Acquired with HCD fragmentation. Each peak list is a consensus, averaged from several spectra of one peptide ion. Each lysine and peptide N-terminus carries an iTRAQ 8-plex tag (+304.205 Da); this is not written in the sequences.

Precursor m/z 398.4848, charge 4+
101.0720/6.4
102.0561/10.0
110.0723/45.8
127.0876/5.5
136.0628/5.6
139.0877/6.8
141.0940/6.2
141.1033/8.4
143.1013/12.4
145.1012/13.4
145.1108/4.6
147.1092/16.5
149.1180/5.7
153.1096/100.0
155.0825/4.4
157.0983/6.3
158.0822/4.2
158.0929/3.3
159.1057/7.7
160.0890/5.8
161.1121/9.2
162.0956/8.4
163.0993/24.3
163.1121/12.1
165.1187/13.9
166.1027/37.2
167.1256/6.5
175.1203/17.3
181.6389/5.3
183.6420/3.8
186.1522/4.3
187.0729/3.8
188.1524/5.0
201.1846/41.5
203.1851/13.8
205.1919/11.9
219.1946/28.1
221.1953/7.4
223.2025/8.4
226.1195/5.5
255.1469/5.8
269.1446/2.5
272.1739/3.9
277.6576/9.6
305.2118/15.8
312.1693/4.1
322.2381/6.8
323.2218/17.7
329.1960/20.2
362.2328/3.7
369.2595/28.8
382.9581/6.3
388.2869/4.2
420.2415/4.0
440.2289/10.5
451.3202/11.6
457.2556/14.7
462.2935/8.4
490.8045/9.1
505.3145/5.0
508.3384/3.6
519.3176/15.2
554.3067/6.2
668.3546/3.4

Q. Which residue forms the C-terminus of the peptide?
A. Arginine [R].

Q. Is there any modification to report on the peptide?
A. No, none.

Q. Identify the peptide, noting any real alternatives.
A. KGEGGPQGPR (0.99)

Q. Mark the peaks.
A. Imm-Q (101.0720), Imm-E (102.0561), y1-NH3 (158.0929), y1 (175.1203), y2-NH3 (255.1469), y5-NH3++ (269.1446), y2 (272.1739), y5++ (277.6576), cleaved tag (305.2118), y3-NH3 (312.1693), y3 (329.1960), b1++ (369.2595), y4-NH3 (440.2289), y4 (457.2556), b3++ (462.2935), b4++ (490.8045), b5++ (519.3176), y5 (554.3067), y7 (668.3546)

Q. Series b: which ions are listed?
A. b1, b3, b4 and b5.

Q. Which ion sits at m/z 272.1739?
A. At m/z 272.1739: y2, corresponding to the last 2 residues (PR), charge 1+.

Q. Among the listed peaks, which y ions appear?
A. y1, y2, y3, y4, y5 and y7.